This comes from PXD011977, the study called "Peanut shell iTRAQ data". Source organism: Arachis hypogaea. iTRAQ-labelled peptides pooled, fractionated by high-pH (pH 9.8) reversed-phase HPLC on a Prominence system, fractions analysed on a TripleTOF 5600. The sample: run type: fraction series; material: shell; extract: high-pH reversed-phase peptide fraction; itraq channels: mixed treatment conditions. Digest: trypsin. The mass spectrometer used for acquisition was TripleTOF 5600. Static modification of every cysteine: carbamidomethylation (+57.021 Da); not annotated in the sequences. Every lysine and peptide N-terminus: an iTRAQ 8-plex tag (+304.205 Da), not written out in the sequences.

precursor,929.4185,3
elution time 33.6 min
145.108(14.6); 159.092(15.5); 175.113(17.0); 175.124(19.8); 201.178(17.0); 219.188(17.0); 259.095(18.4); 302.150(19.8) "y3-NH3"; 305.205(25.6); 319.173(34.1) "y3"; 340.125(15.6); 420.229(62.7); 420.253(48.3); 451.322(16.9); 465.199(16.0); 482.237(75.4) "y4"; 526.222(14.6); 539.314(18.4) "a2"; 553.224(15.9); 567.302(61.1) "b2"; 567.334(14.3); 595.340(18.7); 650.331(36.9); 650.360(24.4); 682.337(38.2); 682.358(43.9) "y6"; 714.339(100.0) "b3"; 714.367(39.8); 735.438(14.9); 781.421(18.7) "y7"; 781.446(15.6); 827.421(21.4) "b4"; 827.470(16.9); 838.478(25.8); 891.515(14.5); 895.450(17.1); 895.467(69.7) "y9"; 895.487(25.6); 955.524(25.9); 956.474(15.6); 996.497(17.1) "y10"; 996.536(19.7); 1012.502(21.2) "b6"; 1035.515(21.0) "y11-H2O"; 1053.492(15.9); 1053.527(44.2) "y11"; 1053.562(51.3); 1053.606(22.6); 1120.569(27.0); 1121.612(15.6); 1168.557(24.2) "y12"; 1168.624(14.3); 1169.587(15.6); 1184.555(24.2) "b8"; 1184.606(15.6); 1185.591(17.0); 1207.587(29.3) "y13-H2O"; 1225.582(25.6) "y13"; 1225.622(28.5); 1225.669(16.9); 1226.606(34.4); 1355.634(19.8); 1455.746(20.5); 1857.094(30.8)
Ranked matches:
- DFM[Oxidation]IQGGDFTEGN[Deamidated]GTGGVSIYGSR, probability 99%
PTMs: oxidation on M3 and deamidation on N13
Precursor mass error: -16.9 ppm
Share of listed intensity explained: 39%
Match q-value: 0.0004
Neutral mass: 2785.234 Da
Order not fixed by the main ion series: D1-F2, Q5-G6, G7-D8, F9-E11, S19-I20, G22-R24